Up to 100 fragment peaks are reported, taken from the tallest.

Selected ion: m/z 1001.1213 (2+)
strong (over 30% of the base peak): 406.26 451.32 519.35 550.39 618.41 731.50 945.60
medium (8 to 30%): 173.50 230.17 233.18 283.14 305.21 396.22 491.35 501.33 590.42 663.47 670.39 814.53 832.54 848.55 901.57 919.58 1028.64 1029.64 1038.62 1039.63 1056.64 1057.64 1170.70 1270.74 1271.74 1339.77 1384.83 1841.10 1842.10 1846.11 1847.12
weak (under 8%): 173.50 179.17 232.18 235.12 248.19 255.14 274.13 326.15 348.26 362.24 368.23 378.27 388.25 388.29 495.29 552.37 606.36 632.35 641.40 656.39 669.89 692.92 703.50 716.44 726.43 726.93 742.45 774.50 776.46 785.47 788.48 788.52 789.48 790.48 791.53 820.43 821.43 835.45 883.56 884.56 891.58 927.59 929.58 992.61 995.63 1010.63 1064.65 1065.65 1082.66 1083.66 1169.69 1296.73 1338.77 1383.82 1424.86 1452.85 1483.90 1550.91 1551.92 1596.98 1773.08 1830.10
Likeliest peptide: [TMTpro]-TIVITSHPGQIVK[TMTpro] (prob. 99%)
PTMs: a TMTpro tag on the N-terminus and a TMTpro tag on K13 | Elemental formula: C79[13C]14H159N19[15N]4O24 | Calculated mass: 2000.2279 Da | Precursor mass error: +0.1 ppm | Share of listed intensity explained: 70% | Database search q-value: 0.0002 | Taxon: Rattus norvegicus | Neutral mass: 2000.228 Da
Annotated peaks: int(HP) 235.12, int(PGQ) 283.14, intact tag 305.21, int(TSH) 326.15, a1 378.27, int(PGQI) 396.22, b1 406.26, y1 451.32, a2 491.35, int(PGQIV) 495.29, b2-H2O 501.33, b2 519.35, y2 550.39, a3 590.42, b3 618.41, y3 663.47, b10++ 669.89, a4 703.50, b11++ 726.43, b4 731.50, y4-NH3 774.50, y12-H2O++ 789.48, y4 791.53, b5-H2O 814.53, b5 832.54, y5 848.55, a6 891.58, b6-H2O 901.57, b6 919.58, y6 945.60, precursor-NH3++ 992.61, a7 1028.64, a7 isotope 1029.64, b7-H2O 1038.62, b7 1056.64, b7 isotope 1057.64, y7 1082.66, y8 1169.69, y9 1270.74, y9 isotope 1271.74, b10 1338.77, b10 isotope 1339.77, y10 1383.82, b12 1550.91, b12 isotope 1551.92

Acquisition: Sampled organism(s): Rattus norvegicus. Experimental condition: material: whole brain. Peptides were generated by digestion with trypsin. The measurements used Orbitrap Fusion as the mass spectrometer and HCD for fragmentation.